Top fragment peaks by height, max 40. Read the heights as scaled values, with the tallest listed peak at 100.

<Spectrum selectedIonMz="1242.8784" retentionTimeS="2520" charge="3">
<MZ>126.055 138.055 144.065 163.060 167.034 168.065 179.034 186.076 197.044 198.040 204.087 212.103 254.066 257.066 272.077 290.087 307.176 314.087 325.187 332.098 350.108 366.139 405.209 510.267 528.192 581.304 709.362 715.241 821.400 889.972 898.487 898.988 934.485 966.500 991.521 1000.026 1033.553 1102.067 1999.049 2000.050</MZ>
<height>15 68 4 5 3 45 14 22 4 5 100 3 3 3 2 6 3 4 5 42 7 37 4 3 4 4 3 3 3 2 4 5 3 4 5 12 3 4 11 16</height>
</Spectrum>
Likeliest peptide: NPLGQAQSAVVIN[+1929.6719]VTER picked at isotope +1 - 90%
Share of listed intensity explained: 74%; Protein match: Leukemia inhibitory factor receptor (Lifr, P42703); Residues: 409-425; Precursor neutral mass: 3725.613 Da (M+1 peak); Order taken from the database: N1-P2, G4-Q5, S8-V10, V11-V14, T15-R17
Peak assignments:
  138.055 HexNAc fragment oxonium
  144.065 HexNAc fragment oxonium
  168.065 HexNAc-2H2O oxonium
  186.076 HexNAc-H2O oxonium
  204.087 HexNAc oxonium
  212.103 b_2
  290.087 NeuGc-H2O oxonium
  307.176 b_3-H2O
  325.187 b_3
  366.139 HexHexNAc oxonium
  405.209 y_3
  510.267 b_5
  528.192 Hex2HexNAc oxonium
  581.304 b_6
  709.362 b_7
  898.487 Y0²⁺
  898.988 Y0²⁺ iso1
  966.500 b_10
  1000.026 Y1²⁺
  1999.049 Y1
  2000.050 Y1 iso1

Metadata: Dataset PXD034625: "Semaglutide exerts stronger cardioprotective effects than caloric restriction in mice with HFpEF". The sample was sourced from Mus musculus. Experimental condition: material: blood plasma. Protein cleavage by trypsin. MS2 fragmentation method: HCD.